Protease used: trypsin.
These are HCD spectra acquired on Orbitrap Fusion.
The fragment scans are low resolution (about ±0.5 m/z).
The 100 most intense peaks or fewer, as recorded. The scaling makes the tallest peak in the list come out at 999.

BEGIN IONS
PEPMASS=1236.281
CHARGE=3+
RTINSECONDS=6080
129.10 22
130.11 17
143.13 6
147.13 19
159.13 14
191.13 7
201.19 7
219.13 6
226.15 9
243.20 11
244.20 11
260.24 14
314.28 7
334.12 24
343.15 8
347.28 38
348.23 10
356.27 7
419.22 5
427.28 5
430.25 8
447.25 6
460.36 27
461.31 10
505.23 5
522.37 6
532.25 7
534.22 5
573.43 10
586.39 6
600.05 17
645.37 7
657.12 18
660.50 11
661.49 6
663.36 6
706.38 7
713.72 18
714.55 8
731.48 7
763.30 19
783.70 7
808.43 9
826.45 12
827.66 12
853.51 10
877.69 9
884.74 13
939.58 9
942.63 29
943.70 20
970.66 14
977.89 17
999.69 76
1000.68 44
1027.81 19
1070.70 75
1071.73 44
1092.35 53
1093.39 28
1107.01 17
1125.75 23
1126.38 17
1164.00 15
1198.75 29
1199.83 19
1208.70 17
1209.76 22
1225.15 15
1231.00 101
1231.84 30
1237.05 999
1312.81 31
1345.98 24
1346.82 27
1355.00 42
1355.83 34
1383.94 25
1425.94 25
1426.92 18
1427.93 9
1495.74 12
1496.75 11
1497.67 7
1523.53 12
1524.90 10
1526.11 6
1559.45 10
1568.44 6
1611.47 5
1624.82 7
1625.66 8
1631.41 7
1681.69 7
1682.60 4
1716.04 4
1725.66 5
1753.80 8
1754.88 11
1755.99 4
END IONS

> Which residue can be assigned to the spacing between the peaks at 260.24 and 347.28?
Gap: 87.04 | Match: serine (S) | Residue mass: 87.03

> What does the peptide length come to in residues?
A total of 33 residues.

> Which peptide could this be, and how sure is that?
SMDLSEYIIRGDDEEWNEVLNKAGPNASIISLK
Assignment confidence: almost certain

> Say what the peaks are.
- 147.13: y_1
- 260.24: y_2
- 347.28: y_3
- 460.36: y_4
- 573.43: y_5
- 660.50: y_6
- 731.48: y_7
- 942.63: y_9
- 999.69: y_10
- 1070.70: y_11
- 1198.75: y_12
- 600.05: y_12++
- 1312.81: y_13
- 657.12: y_13++
- 1425.94: y_14
- 713.72: y_14++
- 1524.90: y_15
- 763.30: y_15++
- 827.66: y_16++
- 884.74: y_17++
- 977.89: y_18++
- 1107.01: y_20++
- 219.13: b_2
- 334.12: b_3
- 447.25: b_4
- 534.22: b_5
- 663.36: b_6
- 826.45: b_7
- 939.58: b_8
- 1208.70: b_10
- 1495.74: b_13
- 1624.82: b_14
- 1753.80: b_15
- 877.69: b_15++
- 970.66: b_16++
- 1027.81: b_17++
- 1092.35: b_18++
- 1355.00: b_23++
- 129.10: y_1-H2O
- 243.20: y_2-NH3
- 201.19: b_2-H2O
- 430.25: b_4-NH3
- 645.37: b_6-H2O
- 808.43: b_7-H2O
- 191.13: a_2
- 419.22: a_4
- 159.13: immonium W
- 461.31: y_4 iso1
- 661.49: y_6 iso1
- 943.70: y_9 iso1
- 1000.68: y_10 iso1
- 1071.73: y_11 iso1
- 1199.83: y_12 iso1
- 1426.92: y_14 iso1
- 1496.75: b_13 iso1
- 1625.66: b_14 iso1

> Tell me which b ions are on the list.
b2, b3, b4, b5, b6, b7, b8, b10, b13, b14, b15, b16, b17, b18 and b23.

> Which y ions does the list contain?
y1, y2, y3, y4, y5, y6, y7, y9, y10, y11, y12, y13, y14, y15, y16, y17, y18 and y20.

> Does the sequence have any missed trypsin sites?
2 left uncut: after R10 and K22.

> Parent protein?
RNA cytidine acetyltransferase (NAT10, Q9H0A0), residues 957 to 989.